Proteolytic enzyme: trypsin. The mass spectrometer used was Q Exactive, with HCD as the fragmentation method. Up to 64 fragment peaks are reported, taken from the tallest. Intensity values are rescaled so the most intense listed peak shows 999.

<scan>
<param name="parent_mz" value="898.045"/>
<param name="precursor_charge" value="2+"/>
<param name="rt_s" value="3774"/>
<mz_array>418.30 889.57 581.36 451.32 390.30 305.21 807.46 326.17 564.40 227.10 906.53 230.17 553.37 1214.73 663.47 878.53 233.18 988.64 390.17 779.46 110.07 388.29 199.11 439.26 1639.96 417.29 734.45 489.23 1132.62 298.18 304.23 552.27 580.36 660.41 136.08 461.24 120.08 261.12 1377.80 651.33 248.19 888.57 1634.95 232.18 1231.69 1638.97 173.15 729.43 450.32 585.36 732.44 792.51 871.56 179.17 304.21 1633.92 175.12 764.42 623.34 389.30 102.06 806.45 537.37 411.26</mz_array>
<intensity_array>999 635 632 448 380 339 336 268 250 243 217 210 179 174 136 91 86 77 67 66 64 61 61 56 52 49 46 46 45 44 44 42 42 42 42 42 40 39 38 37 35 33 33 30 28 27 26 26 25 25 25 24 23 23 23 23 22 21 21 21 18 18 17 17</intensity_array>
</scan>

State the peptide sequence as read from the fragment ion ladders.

Neutral mass 1794.075 Da (precursor m/z 898.045, 2+).

y ladder (C-terminus first), start = water + proton (19.018):
y1 451.32: +432.30 = K(+304.21)
y2 564.40: +113.08 = L/I
y3 663.47: +99.07 = V
y4 792.51: +129.04 = E
y5 889.57: +97.06 = P
y6 988.64: +99.07 = V
y8 1214.73: +226.09 = a gap (could be E + P, in either order)
y9 1377.80: +163.07 = Y
End of the y ladder to MH+: 417.28 = L/I with the terminal +304.21

b ions, from the N-terminus, starting at a proton (1.007):
b1 418.30: +417.29 = L/I with the terminal +304.21
b2 581.36: +163.06 = Y
b4 807.46: +226.10 = a gap (could be E + P, in either order)
b5 906.53: +99.07 = V
b7 1132.62: +226.09 = a gap (could be E + P, in either order)
b8 1231.69: +99.07 = V
The gap from the last b ion to the whole peptide (MH+, less water) is 545.38, which corresponds to a gap (could be K(+304.21) + L/I, in either order)

Reading, N- to C-terminus: (+304.21)-LY{226.10}VPEVLK(+304.21) (unresolved stretches are given as masses). L = Leu or Ile.

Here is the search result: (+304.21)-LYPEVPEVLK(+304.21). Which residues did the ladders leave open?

PE weighs 226.095, for the gap of 226.10.
The peptide's calculated mass is 1794.079 Da.

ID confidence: secure
Peaks accounted for: 102.06: imm. E | 136.08: imm. Y | 199.11: int PE-28 | 227.10: int PE | 261.12: int YP | 305.21: tag ion | 326.17: int PEV | 390.17: int YPE | 390.30: a1 | 418.30: b1 | 439.26: int PEVL | 451.32: y1 | 489.23: int YPEV | 552.27: int PEVPE | 553.37: a2 | 564.40: y2 | 581.36: b2 | 651.33: int PEVPEV | 660.41: b3-18 | 663.47: y3 | 779.46: a4 | 792.51: y4 | 807.46: b4 | 871.56: y5-18 | 878.53: a5 | 889.57: y5 | 906.53: b5 | 988.64: y6 | 1132.62: b7 | 1214.73: y8 | 1231.69: b8 | 1377.80: y9